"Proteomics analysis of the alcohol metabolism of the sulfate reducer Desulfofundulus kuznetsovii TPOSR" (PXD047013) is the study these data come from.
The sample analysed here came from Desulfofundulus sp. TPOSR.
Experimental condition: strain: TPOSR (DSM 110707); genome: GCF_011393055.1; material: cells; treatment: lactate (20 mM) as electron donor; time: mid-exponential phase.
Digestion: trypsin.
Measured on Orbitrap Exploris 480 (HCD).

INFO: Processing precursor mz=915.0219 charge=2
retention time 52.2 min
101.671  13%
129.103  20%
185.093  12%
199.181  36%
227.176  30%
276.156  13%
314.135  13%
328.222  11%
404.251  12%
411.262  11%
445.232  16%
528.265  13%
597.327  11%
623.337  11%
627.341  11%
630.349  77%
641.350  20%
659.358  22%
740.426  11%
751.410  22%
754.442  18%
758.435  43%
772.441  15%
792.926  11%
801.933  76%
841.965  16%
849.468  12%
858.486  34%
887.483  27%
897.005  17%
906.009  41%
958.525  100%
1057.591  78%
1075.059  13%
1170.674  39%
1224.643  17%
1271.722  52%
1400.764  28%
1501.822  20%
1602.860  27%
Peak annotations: 276.156 y2, 404.251 y3, 630.349 y5, 758.435 y6, 887.483 y7, 958.525 y8, 1057.591 y9, 1170.674 y10, 1271.722 y11, 1400.764 y12, 1501.822 y13, 751.410 y13^2+, 1602.860 y14, 801.933 y14^2+, 858.486 y15^2+, 227.176 b2, 328.222 b3, 659.358 b6, 772.441 b7, 841.965 b15^2+, 129.103 y1-H2O, 740.426 y6-H2O, 792.926 y14-H2O^2+, 849.468 y15-H2O^2+, 411.262 b4-H2O, 641.350 b6-H2O, 754.442 b7-H2O, 199.181 a2, 906.009 prec-H2O^2+, 445.232 internal LTTE
Peptide call: ILTTETLVAEKPEKEK
Reliability: 99%
Not ruled out: nothing close
Modified residues: none | Elemental formula: C81H141N19O28 | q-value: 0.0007 | Neutral mass: 1828.029 Da